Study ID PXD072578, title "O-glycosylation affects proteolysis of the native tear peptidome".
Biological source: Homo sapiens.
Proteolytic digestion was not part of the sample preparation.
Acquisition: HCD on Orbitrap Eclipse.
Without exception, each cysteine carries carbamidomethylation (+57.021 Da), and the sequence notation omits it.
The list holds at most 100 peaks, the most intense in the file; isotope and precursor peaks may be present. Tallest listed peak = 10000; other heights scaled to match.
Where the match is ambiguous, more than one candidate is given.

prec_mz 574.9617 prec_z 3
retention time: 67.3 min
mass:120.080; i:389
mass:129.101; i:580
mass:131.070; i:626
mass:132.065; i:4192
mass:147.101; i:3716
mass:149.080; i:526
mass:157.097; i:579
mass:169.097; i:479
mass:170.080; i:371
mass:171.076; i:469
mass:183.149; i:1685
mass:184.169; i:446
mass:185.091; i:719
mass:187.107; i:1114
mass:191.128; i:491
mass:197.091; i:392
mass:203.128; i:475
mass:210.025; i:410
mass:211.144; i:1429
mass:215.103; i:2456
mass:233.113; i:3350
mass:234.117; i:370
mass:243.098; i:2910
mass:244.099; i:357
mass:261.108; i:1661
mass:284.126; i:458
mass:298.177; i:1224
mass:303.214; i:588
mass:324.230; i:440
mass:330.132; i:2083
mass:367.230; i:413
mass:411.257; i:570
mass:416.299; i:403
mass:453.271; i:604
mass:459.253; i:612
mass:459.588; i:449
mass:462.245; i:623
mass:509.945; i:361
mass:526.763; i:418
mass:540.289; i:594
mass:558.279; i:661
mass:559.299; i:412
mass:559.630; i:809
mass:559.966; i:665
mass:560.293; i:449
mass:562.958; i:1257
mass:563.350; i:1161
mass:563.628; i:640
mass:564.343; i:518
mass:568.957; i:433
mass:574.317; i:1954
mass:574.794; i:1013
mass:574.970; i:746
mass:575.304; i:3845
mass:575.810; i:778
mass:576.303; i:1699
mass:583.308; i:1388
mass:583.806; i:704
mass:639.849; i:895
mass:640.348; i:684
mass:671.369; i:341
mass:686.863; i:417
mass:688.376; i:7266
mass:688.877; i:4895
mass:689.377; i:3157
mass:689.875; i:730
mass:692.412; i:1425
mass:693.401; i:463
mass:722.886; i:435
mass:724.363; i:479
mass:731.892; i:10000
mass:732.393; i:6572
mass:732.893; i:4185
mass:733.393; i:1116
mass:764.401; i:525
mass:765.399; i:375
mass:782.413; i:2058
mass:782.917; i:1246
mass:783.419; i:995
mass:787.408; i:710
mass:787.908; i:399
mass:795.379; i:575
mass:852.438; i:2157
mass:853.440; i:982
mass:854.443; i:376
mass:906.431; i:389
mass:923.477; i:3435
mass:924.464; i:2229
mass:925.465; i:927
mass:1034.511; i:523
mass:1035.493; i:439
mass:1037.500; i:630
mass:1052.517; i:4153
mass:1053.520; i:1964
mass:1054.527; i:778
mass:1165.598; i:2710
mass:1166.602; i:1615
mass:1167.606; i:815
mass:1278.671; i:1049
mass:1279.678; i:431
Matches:
- RDSKAYSMILLPAEE (90%)
Calculated monoisotopic mass: 1721.8658 Da | Mass error: -1.5 ppm | Share of listed intensity explained: 29% | Cleavages seen: 4 of 14 | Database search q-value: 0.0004 | Organism: Homo sapiens | Neutral mass: 1721.863 Da | Order not shown by the fragments: R1-I9, A13-E15
Assigned peaks:
688.376,b12++
688.877,b12++ isotope
1052.517,b9
689.377,b12++ 2nd isotope
1165.598,b10
330.132,y3-H2O
1053.520,b9 isotope
1166.602,b10 isotope
583.308,b10++
1278.671,b11
639.849,b11++
1167.606,b10 2nd isotope
1054.527,b9 2nd isotope
689.875,b12++ 3rd isotope
583.806,b10++ isotope
640.348,b11++ isotope
558.279,y5
540.289,b5-H2O
1034.511,b9-H2O
324.230,int. LLP
1035.493,b9-NH3
568.957,precursor-H2O+++
1279.678,b11 isotope
526.763,b9++
671.369,y6